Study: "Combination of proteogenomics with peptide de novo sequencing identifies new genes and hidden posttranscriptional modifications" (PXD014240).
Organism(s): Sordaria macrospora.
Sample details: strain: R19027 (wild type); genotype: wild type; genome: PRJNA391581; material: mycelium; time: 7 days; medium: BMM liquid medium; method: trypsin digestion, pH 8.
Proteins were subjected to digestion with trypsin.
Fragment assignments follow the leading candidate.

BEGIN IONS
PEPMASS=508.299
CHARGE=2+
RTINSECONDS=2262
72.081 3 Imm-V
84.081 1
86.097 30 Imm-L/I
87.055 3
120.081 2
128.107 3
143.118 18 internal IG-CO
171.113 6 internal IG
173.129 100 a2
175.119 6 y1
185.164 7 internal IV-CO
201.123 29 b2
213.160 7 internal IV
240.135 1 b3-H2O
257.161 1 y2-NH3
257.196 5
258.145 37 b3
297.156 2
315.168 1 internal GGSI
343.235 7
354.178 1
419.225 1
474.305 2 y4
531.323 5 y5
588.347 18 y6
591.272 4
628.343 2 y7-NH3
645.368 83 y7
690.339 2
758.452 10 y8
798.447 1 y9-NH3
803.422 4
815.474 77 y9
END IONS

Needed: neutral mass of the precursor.
Result 1014.583 Da; calc: (m/z − 1.00728) × 2.

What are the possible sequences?
SIGLGGGSIVR
How sure: firm, 99%